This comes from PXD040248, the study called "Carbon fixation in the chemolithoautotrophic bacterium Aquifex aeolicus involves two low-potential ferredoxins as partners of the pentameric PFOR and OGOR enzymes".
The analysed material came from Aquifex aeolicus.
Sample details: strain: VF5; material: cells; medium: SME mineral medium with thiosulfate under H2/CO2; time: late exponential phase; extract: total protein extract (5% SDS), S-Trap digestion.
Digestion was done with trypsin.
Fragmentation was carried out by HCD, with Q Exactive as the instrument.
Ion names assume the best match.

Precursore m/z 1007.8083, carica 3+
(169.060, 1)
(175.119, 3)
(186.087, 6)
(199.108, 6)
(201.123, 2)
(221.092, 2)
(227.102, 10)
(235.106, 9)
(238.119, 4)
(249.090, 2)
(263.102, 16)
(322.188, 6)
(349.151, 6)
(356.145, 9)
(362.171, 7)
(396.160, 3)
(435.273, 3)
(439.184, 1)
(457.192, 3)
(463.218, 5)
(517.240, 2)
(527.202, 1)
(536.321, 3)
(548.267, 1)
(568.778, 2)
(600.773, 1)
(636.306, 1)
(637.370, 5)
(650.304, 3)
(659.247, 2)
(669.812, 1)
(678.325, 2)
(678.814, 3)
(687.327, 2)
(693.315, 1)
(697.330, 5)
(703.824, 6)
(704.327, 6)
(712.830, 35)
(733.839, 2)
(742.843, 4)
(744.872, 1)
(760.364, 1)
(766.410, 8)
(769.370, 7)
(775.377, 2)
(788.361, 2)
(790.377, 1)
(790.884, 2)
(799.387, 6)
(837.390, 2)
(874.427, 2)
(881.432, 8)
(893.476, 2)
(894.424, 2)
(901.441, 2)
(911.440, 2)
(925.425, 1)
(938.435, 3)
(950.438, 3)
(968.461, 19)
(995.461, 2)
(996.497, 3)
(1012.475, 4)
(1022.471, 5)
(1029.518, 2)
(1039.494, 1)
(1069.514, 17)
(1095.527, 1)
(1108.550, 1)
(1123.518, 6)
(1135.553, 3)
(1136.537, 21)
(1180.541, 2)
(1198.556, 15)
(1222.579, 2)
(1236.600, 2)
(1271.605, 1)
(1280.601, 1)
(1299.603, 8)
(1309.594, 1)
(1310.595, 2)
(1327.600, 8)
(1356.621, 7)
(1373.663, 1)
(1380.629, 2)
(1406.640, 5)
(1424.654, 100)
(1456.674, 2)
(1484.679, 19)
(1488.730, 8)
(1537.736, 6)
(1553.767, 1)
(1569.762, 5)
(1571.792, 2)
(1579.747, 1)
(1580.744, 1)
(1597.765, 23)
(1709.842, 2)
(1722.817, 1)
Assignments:
175.119 y1 +R
322.188 y2 +F
435.273 y3 +I
536.321 y4 +T
637.370 y5 +T
766.410 y6 +E
1069.514 y9 +TSD
1198.556 y10 +E
1327.600 y11 +E
1424.654 y12 +P
712.830 y12++
1537.736 y13 +L
769.370 y13++
1722.817 y15 +GQ
263.102 b2 +DF
362.171 b3 +V
463.218 b4 +T
697.330 b6 +PH
1136.537 b11
568.778 b11++
1299.603 b12 +Y
650.304 b12++
1356.621 b13 +G
678.814 b13++
1484.679 b14 +Q
742.843 b14++
1597.765 b15 +L
799.387 b15++
1180.541 y10-H2O
1309.594 y11-H2O
1406.640 y12-H2O
703.824 y12-H2O++
760.364 y13-H2O++
1222.579 y22-H2O++
950.438 b9-H2O
669.812 b13-H2O++
733.839 b14-H2O++
1579.747 b15-H2O
1580.744 b15-NH3
790.377 b15-H2O++
235.106 a2
1271.605 a12
1569.762 a15
186.087 internal-GQ
199.108 internal-TP
201.123 internal-VT
221.092 internal-YG
227.102 internal-PE
349.151 internal-YGQ
356.145 internal-PEE
457.192 internal-PEET
517.240 internal-PAYGQ
659.247 internal-PEETSD
704.327 y12-H2O++ isotope
790.884 b15-H2O++ isotope
1310.595 y11-H2O isotope
Leading candidate: DFVTPHPSSPAYGQLPEETSDETTIFR
Probability: 99%
Close rivals: n/a
Modifications: none
Chemical formula: C134H197N33O47
Monoisotopic mass: 3020.4040 Da
Mass error: -0.3 ppm
Bonds covered: 18 of 26
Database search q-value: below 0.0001
Measured neutral mass: 3020.403 Da
Stretches of unproven order: D1-F2, P5-H6, P7-A11, T19-D21